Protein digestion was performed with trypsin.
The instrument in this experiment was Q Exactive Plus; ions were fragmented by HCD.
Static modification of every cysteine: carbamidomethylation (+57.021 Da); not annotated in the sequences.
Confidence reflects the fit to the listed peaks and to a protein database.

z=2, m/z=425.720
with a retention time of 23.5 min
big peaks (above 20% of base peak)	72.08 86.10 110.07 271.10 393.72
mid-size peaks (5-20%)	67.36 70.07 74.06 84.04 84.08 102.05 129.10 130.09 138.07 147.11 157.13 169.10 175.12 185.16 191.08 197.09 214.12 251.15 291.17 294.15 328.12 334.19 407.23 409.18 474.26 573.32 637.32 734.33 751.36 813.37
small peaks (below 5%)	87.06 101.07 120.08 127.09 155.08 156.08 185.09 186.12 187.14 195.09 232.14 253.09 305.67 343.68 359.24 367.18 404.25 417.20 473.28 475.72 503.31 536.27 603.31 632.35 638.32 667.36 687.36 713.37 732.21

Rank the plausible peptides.
M(+15.99)AEVIGSK
Conf.: 90%

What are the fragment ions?
72.08 imm V | 86.10 imm L/I | 393.72 precursor-64(2+) | 129.10 y1-18 | 84.08 imm K-17 | 147.11 y1 | 84.04 imm E-18 | 291.17 y3 | 130.09 y1-17 | 191.08 a2 | 102.05 imm E | 632.35 y6 | 503.31 y5 | 404.25 y4 | 417.20 precursor-17(2+) | 155.08 b2-64
Probably co-isolated: VNTELM(+15.99)K, 2+, precursor 425.72. Ions: 214.12 b2 | 407.23 y3 | 536.27 y4 | 637.32 y5 | 751.36 y6